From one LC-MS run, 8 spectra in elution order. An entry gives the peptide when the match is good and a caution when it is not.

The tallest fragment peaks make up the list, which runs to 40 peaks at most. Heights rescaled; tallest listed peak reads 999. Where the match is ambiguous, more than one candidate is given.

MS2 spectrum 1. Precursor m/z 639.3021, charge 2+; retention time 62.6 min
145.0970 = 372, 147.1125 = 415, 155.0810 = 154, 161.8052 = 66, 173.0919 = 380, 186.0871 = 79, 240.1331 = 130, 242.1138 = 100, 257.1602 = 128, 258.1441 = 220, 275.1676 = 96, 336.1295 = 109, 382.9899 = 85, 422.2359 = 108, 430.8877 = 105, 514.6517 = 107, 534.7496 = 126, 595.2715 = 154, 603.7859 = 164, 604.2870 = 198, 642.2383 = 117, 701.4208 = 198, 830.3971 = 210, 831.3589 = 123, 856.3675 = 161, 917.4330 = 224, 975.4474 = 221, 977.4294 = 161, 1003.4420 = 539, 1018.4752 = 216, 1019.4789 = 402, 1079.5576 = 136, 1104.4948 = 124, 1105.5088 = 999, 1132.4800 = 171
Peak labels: 147.1125: y1 +K, 275.1676: y2 +Q, 422.2359: y3 +F, 830.3971: y7, 917.4330: y8 +S, 1018.4752: y9 +T, 1105.5088: y10 +S, 603.7859: y11²⁺ +T, 173.0919: b2 +AT, 642.2383: b7, 856.3675: b9 +TL, 1003.4420: b10 +F, 257.1602: y2-H2O, 258.1441: y2-NH3, 595.2715: y11-NH3²⁺, 155.0810: b2-H2O, 242.1138: b3-H2O, 145.0970: a2, 604.2870: y11²⁺ isotope
Match: ATSTSGDTLFQK with a sodium ion in place of a proton (+21.982 Da); the site is not settled
Assignment confidence: 0.90
Protein's organism: Escherichia coli
Precursor neutral mass: 1276.590 Da

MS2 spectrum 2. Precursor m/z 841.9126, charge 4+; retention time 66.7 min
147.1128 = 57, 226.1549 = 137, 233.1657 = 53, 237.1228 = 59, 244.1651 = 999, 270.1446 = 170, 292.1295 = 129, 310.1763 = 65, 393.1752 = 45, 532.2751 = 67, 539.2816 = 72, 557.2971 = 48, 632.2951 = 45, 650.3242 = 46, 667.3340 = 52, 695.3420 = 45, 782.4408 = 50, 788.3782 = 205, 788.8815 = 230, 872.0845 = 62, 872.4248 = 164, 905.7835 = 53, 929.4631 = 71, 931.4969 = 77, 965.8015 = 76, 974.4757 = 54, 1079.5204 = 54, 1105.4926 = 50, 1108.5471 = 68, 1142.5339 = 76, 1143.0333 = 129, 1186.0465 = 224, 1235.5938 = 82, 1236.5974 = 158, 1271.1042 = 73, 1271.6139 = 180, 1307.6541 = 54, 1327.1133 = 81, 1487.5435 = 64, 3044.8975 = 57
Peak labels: 147.1128: y1 +K, 244.1651: y2 +P, 557.2971: y5 +PTD, 782.4408: y7 +PK, 1235.5938: y23²⁺, 1307.6541: y25²⁺ +SG, 872.0845: y25³⁺, 650.3242: b6, 226.1549: y2-H2O, 539.2816: y5-H2O, 270.1446: b3-H2O, 632.2951: b6-H2O, 393.1752: internal TYQ, 872.4248: y25³⁺ isotope
Match: VSTYQAVSGAGQGGHDELIEQTTNHPKPTDPK via the M+2 peak
Assignment confidence: 0.55
Precursor neutral mass: 3363.621 Da (M+2 peak)

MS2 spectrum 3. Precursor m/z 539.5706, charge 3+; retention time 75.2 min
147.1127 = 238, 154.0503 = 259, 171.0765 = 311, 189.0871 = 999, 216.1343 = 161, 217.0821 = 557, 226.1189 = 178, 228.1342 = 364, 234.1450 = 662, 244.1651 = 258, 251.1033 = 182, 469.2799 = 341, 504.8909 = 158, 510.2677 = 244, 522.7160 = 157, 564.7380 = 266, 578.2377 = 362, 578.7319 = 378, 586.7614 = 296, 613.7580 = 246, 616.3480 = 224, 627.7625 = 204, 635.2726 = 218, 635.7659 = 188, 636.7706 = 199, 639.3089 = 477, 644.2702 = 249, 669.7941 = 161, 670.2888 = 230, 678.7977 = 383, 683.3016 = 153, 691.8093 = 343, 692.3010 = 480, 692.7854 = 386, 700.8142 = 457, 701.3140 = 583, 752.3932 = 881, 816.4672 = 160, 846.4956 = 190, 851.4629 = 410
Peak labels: 147.1127: y1 +K, 234.1450: y2 +S, 586.7614: y11²⁺, 644.2702: y12²⁺ +D, 700.8142: y13²⁺ +L, 217.0821: b2 +SE, 216.1343: y2-H2O, 635.2726: y12-H2O²⁺, 691.8093: y13-H2O²⁺, 692.3010: y13-NH3²⁺, 189.0871: a2, 701.3140: y13²⁺ isotope
Match: SELDNGTVTAEVESK, carrying a calcium ion in place of two protons (+37.947 Da) at an undetermined site
Assignment confidence: 0.40
Precursor neutral mass: 1615.690 Da

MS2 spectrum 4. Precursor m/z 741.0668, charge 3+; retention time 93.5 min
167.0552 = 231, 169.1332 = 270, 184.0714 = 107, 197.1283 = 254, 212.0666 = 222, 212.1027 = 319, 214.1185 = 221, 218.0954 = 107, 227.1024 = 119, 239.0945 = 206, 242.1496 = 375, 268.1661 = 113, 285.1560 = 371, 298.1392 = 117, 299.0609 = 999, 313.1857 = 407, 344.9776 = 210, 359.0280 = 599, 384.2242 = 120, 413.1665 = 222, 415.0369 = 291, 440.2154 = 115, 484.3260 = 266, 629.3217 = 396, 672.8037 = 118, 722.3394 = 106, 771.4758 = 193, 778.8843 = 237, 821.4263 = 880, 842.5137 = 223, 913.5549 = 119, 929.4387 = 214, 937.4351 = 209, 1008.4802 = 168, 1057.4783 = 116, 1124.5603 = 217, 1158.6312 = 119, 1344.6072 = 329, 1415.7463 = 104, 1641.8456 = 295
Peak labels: 484.3260: y4, 771.4758: y6 +K(+58.01)T, 842.5137: y7 +A, 913.5549: y8 +A, 1158.6312: y11 +SSA, 1415.7463: y14 +ADA, 1641.8456: y16 +PE, 821.4263: y16²⁺, 242.1496: b3 +AAV, 313.1857: b4 +A, 384.2242: b5 +A, 214.1185: internal AAA, 268.1661: internal APV, 298.1392: internal PEA, 413.1665: internal PEAD
Match: AAVAAPVPEADASSAAAK(+58.01)TPVIR
Assignment confidence: 0.40
Precursor neutral mass: 2220.179 Da

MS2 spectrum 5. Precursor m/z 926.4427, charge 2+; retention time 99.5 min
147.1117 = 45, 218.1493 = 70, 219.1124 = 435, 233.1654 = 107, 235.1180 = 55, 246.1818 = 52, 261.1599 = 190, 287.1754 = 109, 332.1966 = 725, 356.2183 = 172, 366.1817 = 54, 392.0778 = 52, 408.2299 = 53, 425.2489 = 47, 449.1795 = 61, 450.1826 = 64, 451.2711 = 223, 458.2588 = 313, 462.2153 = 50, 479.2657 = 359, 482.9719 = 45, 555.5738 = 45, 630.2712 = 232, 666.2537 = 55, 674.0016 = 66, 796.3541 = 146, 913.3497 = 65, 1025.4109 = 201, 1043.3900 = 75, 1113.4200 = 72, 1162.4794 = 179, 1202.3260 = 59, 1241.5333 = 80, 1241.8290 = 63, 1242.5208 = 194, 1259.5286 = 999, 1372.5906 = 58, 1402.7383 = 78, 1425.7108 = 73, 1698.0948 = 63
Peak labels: 147.1117: y1 +K, 218.1493: y2 +A, 462.2153: y4 +DE, 796.3541: y7 +NGY, 1025.4109: y9 +ND, 1162.4794: y10 +H, 1259.5286: y11 +P, 630.2712: y11²⁺, 1372.5906: y12 +I, 219.1124: b2 +FA, 332.1966: b3 +I, 479.2657: b4 +F, 1241.5333: y11-H2O, 1242.5208: y11-NH3, 451.2711: a4, 233.1654: internal IF-CO, 235.1180: internal PH, 261.1599: internal IF
Match: FAIFIPHNDNGYDEAK via the M+1 peak
Assignment confidence: 0.99
Protein's organism: Bdellovibrio bacteriovorus
Precursor neutral mass: 1850.871 Da (M+1 peak)

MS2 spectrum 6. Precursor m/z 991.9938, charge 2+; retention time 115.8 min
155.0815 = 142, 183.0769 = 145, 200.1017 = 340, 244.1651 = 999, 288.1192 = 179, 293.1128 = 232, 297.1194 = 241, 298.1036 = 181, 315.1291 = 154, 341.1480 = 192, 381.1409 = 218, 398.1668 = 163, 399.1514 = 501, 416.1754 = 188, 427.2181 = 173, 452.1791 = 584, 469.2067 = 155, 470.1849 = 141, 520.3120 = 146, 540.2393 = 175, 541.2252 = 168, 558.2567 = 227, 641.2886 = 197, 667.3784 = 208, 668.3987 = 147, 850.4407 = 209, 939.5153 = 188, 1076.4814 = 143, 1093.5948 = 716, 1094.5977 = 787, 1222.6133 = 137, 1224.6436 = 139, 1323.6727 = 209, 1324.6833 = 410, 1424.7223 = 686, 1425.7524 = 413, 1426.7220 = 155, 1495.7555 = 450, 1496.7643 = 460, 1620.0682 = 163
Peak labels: 244.1651: y2 +PK, 520.3120: y4 +YL, 667.3784: y5 +F, 1093.5948: y9, 1222.6133: y10 +E, 1323.6727: y11 +T, 1424.7223: y12 +T, 1495.7555: y13 +A, 200.1017: b2 +QA, 315.1291: b3 +D, 416.1754: b4 +T, 558.2567: b6 +AA, 183.0769: b2-NH3, 297.1194: b3-H2O, 298.1036: b3-NH3, 398.1668: b4-H2O, 399.1514: b4-NH3, 469.2067: b5-H2O, 470.1849: b5-NH3, 540.2393: b6-H2O, 541.2252: b6-NH3, 641.2886: b7-H2O, 288.1192: internal ADT, 427.2181: internal PTEV, 1094.5977: y9 isotope, 1324.6833: y11 isotope, 1496.7643: y13 isotope
Match: QADTAATTEPTEVFYLPK via the M+1 peak
Assignment confidence: 0.99
Protein's organism: Bdellovibrio bacteriovorus
Precursor neutral mass: 1981.973 Da (M+1 peak)

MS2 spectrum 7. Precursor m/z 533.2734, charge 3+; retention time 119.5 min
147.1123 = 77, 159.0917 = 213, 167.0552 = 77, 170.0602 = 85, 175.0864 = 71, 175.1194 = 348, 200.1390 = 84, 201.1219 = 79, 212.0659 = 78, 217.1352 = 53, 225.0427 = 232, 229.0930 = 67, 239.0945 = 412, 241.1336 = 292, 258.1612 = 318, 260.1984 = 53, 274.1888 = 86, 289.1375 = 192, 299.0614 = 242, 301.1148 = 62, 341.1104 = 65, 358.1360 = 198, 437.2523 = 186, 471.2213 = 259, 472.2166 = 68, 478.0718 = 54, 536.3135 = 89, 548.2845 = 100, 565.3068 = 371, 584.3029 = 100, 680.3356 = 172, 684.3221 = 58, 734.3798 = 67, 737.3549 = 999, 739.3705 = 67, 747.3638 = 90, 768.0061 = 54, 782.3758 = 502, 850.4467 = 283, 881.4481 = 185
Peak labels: 175.1194: y1 +R, 274.1888: y2 +V, 437.2523: y3 +Y, 565.3068: y4 +Q, 680.3356: y5 +D, 737.3549: y6 +G, 850.4467: y7 +L, 229.0930: b2 +NN, 358.1360: b3 +E, 471.2213: b4 +L, 584.3029: b5 +L, 747.3638: b6 +Y, 548.2845: y4-NH3, 212.0659: b2-NH3, 341.1104: b3-NH3, 301.1148: internal GDQ
Match: NNELLYLGDQYVR via the M+1 peak
Assignment confidence: 0.99
Precursor neutral mass: 1596.798 Da (M+1 peak)

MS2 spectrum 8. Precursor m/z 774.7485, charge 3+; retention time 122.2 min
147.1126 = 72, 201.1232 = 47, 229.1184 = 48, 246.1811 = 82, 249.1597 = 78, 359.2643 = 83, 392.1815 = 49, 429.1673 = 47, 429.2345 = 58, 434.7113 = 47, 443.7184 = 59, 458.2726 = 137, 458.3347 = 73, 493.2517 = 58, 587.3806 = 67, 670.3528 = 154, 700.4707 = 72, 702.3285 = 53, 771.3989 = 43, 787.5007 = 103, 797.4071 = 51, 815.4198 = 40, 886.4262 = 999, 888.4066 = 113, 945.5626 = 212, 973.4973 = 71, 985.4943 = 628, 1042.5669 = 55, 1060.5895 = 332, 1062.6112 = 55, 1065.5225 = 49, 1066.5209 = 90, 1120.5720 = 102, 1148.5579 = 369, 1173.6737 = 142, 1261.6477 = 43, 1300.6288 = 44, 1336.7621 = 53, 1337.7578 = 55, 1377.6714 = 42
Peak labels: 147.1126: y1 +K, 246.1811: y2 +V, 359.2643: y3 +I, 458.3347: y4 +V, 587.3806: y5 +E, 787.5007: y7 +SL, 945.5626: y9 +GT, 1060.5895: y10 +D, 1173.6737: y11 +L, 458.2726: b4, 670.3528: b6 +PD, 771.3989: b7 +T, 886.4262: b8 +D, 443.7184: b8²⁺, 985.4943: b9 +V, 493.2517: b9²⁺, 1148.5579: b10 +Y, 1261.6477: b11 +L, 434.7113: b8-H2O²⁺, 1120.5720: a10, 201.1232: internal LS, 229.1184: internal LD, 392.1815: internal YLD, 429.2345: internal SLEV
Match: RLSTPDTDVYLDGTSLEVIVK via the M+1 peak
Assignment confidence: 0.99
Protein's organism: Bdellovibrio bacteriovorus
Precursor neutral mass: 2321.224 Da (M+1 peak)

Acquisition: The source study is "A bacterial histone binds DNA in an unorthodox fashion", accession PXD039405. Recorded for this sample: organism: Bdellovibrio bacteriovorus; material: cells; extract: whole cell extract; method: Q Exactive, HCD, 120 min gradient. Proteins were proteolysed with trypsin. Fragmentation was done with HCD.